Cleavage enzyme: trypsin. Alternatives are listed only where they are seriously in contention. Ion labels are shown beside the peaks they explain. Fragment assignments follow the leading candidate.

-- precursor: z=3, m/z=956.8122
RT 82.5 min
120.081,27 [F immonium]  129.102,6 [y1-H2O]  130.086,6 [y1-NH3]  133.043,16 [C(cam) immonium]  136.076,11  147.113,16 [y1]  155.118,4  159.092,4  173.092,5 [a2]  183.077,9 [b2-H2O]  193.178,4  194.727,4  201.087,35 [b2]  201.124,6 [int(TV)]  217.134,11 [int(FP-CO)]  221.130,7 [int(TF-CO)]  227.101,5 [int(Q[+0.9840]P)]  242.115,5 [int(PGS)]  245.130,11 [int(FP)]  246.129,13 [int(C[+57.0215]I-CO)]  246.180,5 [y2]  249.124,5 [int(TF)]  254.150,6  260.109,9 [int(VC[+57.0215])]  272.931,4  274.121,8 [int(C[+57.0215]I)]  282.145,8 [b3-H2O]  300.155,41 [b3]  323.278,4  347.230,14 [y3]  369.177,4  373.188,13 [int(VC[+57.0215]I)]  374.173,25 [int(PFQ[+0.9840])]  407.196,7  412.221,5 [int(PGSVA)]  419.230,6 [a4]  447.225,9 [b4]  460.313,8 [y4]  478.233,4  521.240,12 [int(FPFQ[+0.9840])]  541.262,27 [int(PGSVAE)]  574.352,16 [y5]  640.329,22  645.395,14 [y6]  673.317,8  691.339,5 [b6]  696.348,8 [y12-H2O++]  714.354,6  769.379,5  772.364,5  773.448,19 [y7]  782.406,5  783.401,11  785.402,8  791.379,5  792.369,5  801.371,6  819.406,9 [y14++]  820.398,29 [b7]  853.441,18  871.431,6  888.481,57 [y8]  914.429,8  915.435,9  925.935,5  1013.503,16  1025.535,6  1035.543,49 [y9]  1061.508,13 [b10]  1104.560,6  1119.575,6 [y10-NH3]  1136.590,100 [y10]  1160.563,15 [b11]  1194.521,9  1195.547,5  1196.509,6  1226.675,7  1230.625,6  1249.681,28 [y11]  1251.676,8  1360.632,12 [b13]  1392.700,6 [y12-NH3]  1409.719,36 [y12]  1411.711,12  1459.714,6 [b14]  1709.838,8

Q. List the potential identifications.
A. EAVFPFQ[+0.9840]PGSVAEVC[+57.0215]ITFDQANLTVK (85%); else other (15%)

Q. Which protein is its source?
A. Galectin-1 (LGALS1, P09382), residues 75 to 100.

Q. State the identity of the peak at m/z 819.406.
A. The identity of the m/z 819.406 peak is y14++: the last 14 residues (EVCITFDQANLTVK), charge 2+.

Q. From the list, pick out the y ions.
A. y1, y2, y3, y4, y5, y6, y7, y8, y9, y10, y11, y12 and y14.